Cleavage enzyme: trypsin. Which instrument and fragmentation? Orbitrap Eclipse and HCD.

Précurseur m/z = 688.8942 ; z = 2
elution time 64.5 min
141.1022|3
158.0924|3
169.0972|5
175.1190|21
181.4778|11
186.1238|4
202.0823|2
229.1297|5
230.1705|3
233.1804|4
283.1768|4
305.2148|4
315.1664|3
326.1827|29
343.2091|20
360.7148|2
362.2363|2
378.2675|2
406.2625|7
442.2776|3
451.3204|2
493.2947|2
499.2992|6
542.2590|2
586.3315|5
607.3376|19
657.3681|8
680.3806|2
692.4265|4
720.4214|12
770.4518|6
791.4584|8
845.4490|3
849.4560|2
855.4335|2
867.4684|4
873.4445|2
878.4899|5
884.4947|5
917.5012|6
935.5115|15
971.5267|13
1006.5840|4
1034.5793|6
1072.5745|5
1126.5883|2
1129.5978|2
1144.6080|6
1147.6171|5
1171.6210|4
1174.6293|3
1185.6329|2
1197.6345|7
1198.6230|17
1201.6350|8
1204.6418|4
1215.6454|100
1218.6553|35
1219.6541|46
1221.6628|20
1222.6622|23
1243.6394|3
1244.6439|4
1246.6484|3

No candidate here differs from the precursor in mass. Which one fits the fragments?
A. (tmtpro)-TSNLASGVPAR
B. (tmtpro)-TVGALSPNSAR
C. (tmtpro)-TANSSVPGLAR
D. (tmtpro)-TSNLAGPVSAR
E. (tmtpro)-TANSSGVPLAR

Pick A, (tmtpro)-TSNLASGVPAR. Matching b and y ions: 17 for A, 3 for B, 3 for C, 11 for D and 3 for E.

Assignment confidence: 99%
Fragment annotation:
175.1190	y1+ +R
343.2091	y3+ +PA
442.2776	y4+ +V
499.2992	y5+ +G
586.3315	y6+ +S
657.3681	y7+ +A
770.4518	y8+ +L
884.4947	y9+ +N
971.5267	y10+ +S
406.2625	b1+ +(tmtpro)-T
493.2947	b2+ +S
607.3376	b3+ +N
720.4214	b4+ +L
791.4584	b5+ +A
878.4899	b6+ +S
935.5115	b7+ +G
1034.5793	b8+ +V
158.0924	y1-NH3+
229.1297	y2-NH3+
326.1827	y3-NH3+
867.4684	y9-NH3+
917.5012	b7-H2O+
378.2675	a1+
692.4265	a4+
1006.5840	a8+
680.3806	parent-NH3++
315.1664	internal SNL
305.2148	tag ion